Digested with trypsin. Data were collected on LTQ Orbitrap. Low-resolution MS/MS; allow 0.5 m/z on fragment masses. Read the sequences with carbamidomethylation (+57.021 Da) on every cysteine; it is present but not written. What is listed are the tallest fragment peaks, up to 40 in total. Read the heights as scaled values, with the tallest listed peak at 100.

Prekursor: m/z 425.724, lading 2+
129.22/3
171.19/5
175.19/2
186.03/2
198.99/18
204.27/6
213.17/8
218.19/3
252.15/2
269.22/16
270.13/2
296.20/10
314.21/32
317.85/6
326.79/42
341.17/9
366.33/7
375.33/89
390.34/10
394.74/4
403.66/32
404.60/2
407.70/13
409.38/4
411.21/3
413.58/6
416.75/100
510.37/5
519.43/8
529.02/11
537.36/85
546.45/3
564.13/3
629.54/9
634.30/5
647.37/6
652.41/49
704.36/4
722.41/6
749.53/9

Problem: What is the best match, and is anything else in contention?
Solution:
1. TPDPVHGK: confident, 99%

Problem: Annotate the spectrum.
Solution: {"y1-H2O": 129.22, "a2": 171.19, "b2": 198.99, "y2": 204.27, "y5++": 269.22, "b3-H2O": 296.20, "b3": 314.21, "y6++": 326.79, "y3": 341.17, "y7++": 375.33, "b4": 411.21, "parent-H2O++": 416.75, "b5": 510.37, "y5-H2O": 519.43, "y5": 537.36, "y6-H2O": 634.30, "b6": 647.37, "y6": 652.41, "b7": 704.36, "y7": 749.53}

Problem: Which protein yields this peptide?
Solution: Amino acid carrier (Os01g0878700, A0A0P0VB40), residues 79 to 86; number of other genes with the same peptide: 1.

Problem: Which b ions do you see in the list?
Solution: b2, b3, b4, b5, b6 and b7.

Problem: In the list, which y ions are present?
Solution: y2, y3, y5, y6 and y7.